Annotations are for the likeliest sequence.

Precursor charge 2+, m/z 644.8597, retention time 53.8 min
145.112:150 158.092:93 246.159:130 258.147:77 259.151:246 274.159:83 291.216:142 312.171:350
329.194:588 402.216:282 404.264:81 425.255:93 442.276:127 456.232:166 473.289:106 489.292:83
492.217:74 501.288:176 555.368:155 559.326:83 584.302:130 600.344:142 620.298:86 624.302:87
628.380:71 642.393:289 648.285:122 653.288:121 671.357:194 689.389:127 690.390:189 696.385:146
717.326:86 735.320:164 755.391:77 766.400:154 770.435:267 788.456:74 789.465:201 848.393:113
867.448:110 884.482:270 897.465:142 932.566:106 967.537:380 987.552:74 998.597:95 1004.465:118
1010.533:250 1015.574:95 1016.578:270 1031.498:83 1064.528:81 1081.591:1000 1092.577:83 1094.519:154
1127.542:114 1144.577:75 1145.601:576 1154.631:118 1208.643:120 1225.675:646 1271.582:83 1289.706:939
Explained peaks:
689.39,y6
788.46,y7
1015.57,y9
402.22,b2
501.29,b3
600.34,b4
158.09,y1-NH3
770.44,y7-H2O
755.39,b6-NH3
246.16,a1
473.29,a3
Best candidate: (+144.10)-EQVVATLQTR, probable
Theoretical neutral mass: 1287.7268 Da
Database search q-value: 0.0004
From protein: Large ribosomal subunit protein uL10 (rplJ, B5ELX0)
Protein positions: 9-18
Residues the ladder does not order: A5-R10

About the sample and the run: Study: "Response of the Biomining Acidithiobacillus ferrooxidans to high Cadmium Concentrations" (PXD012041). The origin of the sample is Acidithiobacillus ferrooxidans ATCC 53993. Enzyme used for proteolysis: trypsin. The experiment used TripleTOF 5600 as its mass spectrometer.